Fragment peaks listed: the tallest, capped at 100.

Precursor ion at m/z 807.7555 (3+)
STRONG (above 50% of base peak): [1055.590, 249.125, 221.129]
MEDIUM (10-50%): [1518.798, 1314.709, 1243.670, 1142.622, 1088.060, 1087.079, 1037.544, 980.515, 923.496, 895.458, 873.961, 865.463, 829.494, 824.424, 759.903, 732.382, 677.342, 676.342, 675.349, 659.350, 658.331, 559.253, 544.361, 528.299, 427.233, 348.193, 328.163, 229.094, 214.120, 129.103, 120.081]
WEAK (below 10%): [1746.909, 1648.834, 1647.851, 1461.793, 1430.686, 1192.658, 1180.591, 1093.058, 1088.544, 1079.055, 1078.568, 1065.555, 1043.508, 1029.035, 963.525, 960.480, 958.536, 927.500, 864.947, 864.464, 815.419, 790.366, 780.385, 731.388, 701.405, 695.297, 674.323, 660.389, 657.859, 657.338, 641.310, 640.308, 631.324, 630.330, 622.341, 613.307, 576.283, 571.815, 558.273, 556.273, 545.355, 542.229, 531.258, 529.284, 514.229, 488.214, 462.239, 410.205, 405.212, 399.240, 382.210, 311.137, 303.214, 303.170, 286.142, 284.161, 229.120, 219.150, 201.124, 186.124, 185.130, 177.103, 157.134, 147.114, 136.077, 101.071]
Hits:
  TFVNNVVEGFATSPEGIDQLRK - 0.99
Formula: C107H169N29O35 | Explained intensity: 72% | Cleavages seen: 17 of 21 | Residues the ladder does not order: T1-F2, G16-D18, Q19-L20
Assignments:
ion	m/z
Q immonium	101.071
F immonium	120.081
y1-H2O	129.103
y1	147.114
int VN-CO	186.124
int VE-CO	201.124
int VN	214.120
a2	221.129
int NN	229.094
int VE	229.120
b2	249.125
int VEG	286.142
y2	303.214
int VNN	328.163
b3	348.193
int VNNV	427.233
b4	462.239
y9++	528.299
y4	544.361
b5-H2O	558.273
b5-NH3	559.253
y10++	571.815
b5	576.283
y11++	622.341
b6-H2O	657.338
y12++	657.859
b6	675.349
y13++	731.388
y14++	759.903
y15-H2O++	815.419
y15++	824.424
y7	829.494
y16-H2O++	864.947
y16++	873.961
y17++	923.496
y8	958.536
b9	960.480
y18++	980.515
y19++	1037.544
y9	1055.590
y20-NH3++	1078.568
y20++	1087.079
y10	1142.622
y11	1243.670
y12	1314.709
y14	1518.798
y15	1647.851
y16	1746.909

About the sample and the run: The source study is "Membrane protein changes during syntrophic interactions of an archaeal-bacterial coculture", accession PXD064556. The study covers Nitratidesulfovibrio vulgaris str. Hildenborough and Methanococcus maripaludis S2. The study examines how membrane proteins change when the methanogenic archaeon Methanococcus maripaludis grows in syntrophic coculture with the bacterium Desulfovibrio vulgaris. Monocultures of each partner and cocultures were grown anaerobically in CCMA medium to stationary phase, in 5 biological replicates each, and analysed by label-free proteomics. Experimental condition: material: whole cells; medium: CCMA medium, anaerobic, 37 °C; time: stationary phase. The protease here was trypsin. Tandem mass spectra were obtained on Orbitrap Exploris 480 by means of HCD fragmentation.